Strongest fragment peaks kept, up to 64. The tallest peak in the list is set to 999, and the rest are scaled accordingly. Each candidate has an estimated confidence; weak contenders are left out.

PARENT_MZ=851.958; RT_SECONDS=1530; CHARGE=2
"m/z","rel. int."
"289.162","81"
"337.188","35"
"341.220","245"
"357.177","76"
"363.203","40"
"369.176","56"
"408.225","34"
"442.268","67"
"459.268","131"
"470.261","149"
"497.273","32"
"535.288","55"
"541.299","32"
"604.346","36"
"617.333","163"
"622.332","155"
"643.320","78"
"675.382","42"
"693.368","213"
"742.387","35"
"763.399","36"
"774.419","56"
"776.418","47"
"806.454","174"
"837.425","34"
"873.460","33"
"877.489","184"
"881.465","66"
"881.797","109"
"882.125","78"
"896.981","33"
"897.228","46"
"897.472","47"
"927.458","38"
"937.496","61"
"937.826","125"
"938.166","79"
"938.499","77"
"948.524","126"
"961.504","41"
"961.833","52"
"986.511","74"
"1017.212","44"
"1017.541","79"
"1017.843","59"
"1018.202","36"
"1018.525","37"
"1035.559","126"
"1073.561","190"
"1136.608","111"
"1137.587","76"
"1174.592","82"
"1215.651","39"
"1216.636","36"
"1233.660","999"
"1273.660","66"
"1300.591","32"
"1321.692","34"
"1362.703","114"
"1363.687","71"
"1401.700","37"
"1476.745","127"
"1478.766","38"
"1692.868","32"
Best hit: ILNEPTSAALAYGLNR (confidence 99%)
Modifications: none
Intensity explained: 60%
Bonds covered: 12 of 15
Order taken from the database: G13-L14, N15-R16
What each peak is:
* 289.162 = y2
* 459.268 = y4
* 622.332 = y5
* 693.368 = y6
* 806.454 = y7
* 877.489 = y8
* 948.524 = y9
* 1035.559 = y10
* 1136.608 = y11
* 1233.660 = y12
* 617.333 = y12 2+
* 1362.703 = y13
* 1476.745 = y14
* 341.220 = b3
* 470.261 = b4
* 897.472 = b9
* 1017.541 = y10-H2O
* 1018.525 = y10-NH3
* 1215.651 = y12-H2O
* 1216.636 = y12-NH3
* 442.268 = a4
* 357.177 = int(LNE)
* 541.299 = int(PTSAAL)

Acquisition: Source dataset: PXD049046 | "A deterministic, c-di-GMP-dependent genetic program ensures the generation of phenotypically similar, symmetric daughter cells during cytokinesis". The sample under study is from Myxococcus xanthus. The sample: material: cells; treatment: biotin 100 µM and cephalexin 35 µg/ml; time: 4 h; medium: 1% CTT liquid medium; extract: streptavidin enrichment of biotinylated proteins, on-bead tryptic digest. The protein sample was treated with trypsin for digestion. MS2 spectra: HCD, acquired on Orbitrap Exploris 480.